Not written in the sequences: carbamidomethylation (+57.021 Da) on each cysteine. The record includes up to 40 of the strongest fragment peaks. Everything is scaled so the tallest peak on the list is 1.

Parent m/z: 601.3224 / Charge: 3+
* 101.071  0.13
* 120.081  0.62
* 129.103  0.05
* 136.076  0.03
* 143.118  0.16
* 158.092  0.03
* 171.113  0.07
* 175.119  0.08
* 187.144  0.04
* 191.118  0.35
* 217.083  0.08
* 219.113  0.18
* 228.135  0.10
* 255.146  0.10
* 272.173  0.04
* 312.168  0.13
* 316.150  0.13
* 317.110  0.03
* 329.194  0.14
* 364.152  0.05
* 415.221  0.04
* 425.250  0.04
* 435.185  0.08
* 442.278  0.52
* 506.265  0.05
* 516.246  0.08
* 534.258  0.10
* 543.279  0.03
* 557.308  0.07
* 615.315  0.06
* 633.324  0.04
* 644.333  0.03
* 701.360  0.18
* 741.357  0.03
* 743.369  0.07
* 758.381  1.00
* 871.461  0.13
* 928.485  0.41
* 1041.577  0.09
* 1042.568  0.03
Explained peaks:
* 175.12 = y_1 +R
* 272.17 = y_2 +P
* 329.19 = y_3 +G
* 442.28 = y_4 +L
* 557.31 = y_5 +D
* 644.33 = y_6 +S
* 701.36 = y_7 +G
* 758.38 = y_8 +G
* 871.46 = y_9 +I
* 928.49 = y_10 +G
* 1041.58 = y_11 +I
* 219.11 = b_2 +AF
* 435.19 = b_4 +TD
* 534.26 = b_5 +V
* 633.32 = b_6 +V
* 158.09 = y_1-NH3
* 255.15 = y_2-NH3
* 312.17 = y_3-NH3
* 425.25 = y_4-NH3
* 741.36 = y_8-NH3
* 516.25 = b_5-H2O
* 615.32 = b_6-H2O
* 743.37 = b_7-H2O
* 191.12 = a_2
* 506.27 = a_5
* 143.12 = int IG-CO
* 171.11 = int IG
* 217.08 = int TD
* 228.14 = int VQ
* 316.15 = int TDV
* 317.11 = int GGSD
* 364.15 = int FTD
* 415.22 = int TDVV
* 101.07 = imm(Q)
* 120.08 = imm(F)
Likeliest peptide: AFTDVVQIGIGGSDLGPR
Conf.: 0.99
Formula: C79H128N22O26
Calculated monoisotopic mass: 1800.9370 Da
Precursor error: +4.6 ppm
Cleavages seen: 15 of 17
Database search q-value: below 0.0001
Precursor neutral mass: 1800.945 Da
Order not shown by the fragments: A1-F2, T3-D4

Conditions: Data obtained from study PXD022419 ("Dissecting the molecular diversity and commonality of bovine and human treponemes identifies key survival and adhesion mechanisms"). Proteins were proteolysed with trypsin. These spectra were measured on Q Exactive.